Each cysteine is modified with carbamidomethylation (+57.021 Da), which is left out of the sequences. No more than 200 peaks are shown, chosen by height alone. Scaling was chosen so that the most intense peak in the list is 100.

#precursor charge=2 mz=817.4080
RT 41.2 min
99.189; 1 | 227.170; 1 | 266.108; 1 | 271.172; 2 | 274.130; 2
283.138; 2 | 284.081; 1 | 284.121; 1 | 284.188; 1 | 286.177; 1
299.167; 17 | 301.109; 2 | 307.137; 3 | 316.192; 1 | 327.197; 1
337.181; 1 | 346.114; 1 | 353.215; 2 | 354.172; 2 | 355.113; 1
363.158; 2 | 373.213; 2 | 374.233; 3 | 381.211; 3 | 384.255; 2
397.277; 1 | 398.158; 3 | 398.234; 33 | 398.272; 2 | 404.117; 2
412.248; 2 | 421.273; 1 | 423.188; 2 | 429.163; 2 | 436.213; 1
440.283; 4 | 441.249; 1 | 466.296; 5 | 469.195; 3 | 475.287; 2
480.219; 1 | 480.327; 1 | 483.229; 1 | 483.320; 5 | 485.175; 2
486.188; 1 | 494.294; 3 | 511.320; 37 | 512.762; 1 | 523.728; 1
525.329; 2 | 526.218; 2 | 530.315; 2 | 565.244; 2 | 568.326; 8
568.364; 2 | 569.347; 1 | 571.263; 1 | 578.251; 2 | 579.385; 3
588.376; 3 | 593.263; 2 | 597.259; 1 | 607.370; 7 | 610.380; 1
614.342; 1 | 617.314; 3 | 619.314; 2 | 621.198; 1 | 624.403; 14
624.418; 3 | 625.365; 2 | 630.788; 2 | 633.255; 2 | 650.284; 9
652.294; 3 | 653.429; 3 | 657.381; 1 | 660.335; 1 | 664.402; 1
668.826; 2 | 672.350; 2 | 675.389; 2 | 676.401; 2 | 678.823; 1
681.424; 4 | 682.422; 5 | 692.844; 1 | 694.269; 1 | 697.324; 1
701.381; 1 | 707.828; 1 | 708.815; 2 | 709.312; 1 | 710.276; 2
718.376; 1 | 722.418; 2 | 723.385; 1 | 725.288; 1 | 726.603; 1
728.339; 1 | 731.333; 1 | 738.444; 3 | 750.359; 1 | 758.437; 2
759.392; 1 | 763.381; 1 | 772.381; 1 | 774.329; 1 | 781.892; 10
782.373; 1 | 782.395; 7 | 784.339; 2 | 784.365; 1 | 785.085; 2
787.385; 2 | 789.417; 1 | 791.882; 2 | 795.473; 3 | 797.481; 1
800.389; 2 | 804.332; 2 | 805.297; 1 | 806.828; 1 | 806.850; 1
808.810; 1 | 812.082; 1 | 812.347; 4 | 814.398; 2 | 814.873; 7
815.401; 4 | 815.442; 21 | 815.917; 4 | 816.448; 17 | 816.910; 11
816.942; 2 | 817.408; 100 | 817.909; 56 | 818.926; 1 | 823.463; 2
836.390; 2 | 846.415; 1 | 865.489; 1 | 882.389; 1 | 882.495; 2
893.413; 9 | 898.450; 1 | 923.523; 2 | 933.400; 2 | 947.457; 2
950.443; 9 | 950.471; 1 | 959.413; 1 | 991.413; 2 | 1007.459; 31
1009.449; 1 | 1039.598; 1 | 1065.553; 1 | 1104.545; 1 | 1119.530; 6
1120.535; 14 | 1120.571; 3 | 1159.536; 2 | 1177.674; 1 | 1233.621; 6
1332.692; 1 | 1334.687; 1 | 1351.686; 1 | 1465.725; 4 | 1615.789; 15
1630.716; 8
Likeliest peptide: APNADQNTFSLTLNK, fairly high, 90%
Modified residues: none
Calculated mass: 1632.8107 Da
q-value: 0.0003
Specificity: one end was not made by the enzyme
Residues whose order the peaks leave open: L13-K15
Assignments: 817.408 (prec 2+); 817.909 (prec 2+ iso1); 781.892 (y14 2+); 782.395 (y14 2+ iso1); 1465.725 (y13); 812.347 (b8); 374.233 (y3); 469.195 (b5); 588.376 (y5); 283.138 (b3); 475.287 (y4); 923.523 (y8); 675.389 (y6); 354.172 (b4); 1159.536 (b11); 959.413 (b9); 694.269 (b7-NH3); 597.259 (b6); 1351.686 (y12); 266.108 (b3-NH3); 657.381 (y6-H2O)

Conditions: Digestion was done with trypsin.